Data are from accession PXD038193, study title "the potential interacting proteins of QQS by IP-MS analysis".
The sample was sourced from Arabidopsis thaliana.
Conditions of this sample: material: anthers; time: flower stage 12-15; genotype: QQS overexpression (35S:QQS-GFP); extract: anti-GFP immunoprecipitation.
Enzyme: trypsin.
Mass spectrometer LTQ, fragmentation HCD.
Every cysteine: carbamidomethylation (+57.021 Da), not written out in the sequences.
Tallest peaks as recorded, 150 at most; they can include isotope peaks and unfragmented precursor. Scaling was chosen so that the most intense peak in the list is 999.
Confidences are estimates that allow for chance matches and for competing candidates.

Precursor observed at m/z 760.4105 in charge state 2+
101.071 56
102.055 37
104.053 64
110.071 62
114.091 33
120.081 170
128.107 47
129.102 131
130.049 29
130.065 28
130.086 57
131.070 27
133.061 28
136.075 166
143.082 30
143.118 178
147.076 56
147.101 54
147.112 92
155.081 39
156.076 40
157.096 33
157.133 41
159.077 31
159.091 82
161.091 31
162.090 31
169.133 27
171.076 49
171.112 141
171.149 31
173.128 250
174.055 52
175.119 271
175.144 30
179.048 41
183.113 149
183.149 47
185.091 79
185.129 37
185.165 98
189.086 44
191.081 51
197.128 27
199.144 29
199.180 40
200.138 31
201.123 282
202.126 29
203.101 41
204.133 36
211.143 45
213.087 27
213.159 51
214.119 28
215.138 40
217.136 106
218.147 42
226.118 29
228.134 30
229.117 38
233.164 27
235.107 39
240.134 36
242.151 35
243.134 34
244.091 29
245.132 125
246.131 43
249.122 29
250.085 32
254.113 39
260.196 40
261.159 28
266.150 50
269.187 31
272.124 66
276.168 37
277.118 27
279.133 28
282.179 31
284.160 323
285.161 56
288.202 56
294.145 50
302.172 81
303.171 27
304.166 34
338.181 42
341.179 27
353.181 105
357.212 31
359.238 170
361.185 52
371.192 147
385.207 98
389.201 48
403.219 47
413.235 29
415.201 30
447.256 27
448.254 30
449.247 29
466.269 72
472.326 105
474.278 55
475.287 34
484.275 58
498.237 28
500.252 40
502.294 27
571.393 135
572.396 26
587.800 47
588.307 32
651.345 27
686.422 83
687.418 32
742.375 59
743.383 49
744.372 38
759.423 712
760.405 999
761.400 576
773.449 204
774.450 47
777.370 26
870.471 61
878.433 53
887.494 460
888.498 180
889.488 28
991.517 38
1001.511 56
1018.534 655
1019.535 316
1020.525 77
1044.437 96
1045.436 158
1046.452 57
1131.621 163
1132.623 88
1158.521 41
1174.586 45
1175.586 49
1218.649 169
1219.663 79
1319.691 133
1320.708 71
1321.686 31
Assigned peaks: 175.119 y1 | 288.202 y2 | 359.238 y3 | 472.326 y4 | 571.393 y5 | 686.422 y6 | 773.449 y7 | 887.494 y8 | 1018.534 y9 | 1131.621 y10 | 1218.649 y11 | 1319.691 y12 | 201.123 b2 | 302.172 b3 | 389.201 b4 | 502.294 b5 | 870.471 y8-17 | 1001.511 y9-17 | 651.345 y12-18^2 | 183.113 b2-18 | 284.160 b3-18 | 371.192 b4-18 | 484.275 b5-18 | 173.128 a2 | 157.133 internal-IA-28 | 161.091 internal-TS-28 | 171.076 internal-TS-18 | 185.091 internal-TT-18 | 185.129 internal-IA | 185.165 internal-VI-28 | 189.086 internal-TS | 203.101 internal-TT | 213.159 internal-VI | 217.136 internal-LM-28 | 245.132 internal-LM | 403.219 internal-TTSL | 104.053 immonium M | 202.126 b2 13C | 285.161 b3-18 13C | 572.396 y5 13C | 774.450 y7 13C | 888.498 y8 13C | 1019.535 y9 13C | 1132.623 y10 13C | 1219.663 y11 13C
First choice: VTTSLMNSDVIAIR
Conf.: 99%
Not ruled out: none
Modifications: none
Elemental formula: C64H114N18O22S
Calculated mass: 1518.8076 Da
Mass error: -0.7 ppm
Neutral mass: 1518.806 Da